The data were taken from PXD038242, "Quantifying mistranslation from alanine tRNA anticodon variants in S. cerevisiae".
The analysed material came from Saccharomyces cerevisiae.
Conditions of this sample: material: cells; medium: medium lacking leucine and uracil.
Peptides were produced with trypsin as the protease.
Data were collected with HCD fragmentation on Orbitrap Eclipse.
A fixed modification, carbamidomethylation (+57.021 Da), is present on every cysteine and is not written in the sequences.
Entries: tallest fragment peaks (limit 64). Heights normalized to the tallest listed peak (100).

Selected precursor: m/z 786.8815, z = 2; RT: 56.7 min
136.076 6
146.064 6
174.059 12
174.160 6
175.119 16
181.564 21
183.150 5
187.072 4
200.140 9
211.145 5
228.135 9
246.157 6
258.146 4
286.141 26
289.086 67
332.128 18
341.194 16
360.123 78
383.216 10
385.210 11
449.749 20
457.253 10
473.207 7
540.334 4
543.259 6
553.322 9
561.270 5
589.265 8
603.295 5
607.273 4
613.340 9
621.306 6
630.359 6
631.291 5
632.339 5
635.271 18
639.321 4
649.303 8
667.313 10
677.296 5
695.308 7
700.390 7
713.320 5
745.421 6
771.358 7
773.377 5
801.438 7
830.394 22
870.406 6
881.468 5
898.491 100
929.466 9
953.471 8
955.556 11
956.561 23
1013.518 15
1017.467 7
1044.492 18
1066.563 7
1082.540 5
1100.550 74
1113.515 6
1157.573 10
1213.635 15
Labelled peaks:
m/z 146.064: a1
m/z 174.059: b1
m/z 175.119: y1
m/z 187.072: DA internal
m/z 246.157: y2
m/z 289.086: b2
m/z 332.128: a3
m/z 360.123: b3
m/z 383.216: y3
m/z 449.749: y7++
m/z 473.207: b4
m/z 553.322: y4
m/z 700.390: y5
m/z 801.438: y6
m/z 881.468: y7-NH3
m/z 898.491: y7
m/z 1013.518: y8
m/z 1082.540: y9-H2O
m/z 1100.550: y9
m/z 1213.635: y10
Proposed sequence: (+42.01)-MDAISDPTFK(+42.01)HAR [0.99]
Elemental formula: C68H105N19O22S | Calculated mass: 1571.7402 Da | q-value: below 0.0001 | From protein: General transcription and DNA repair factor IIH subunit TFB4 (TFB4, Q12004) | Taxon: Saccharomyces cerevisiae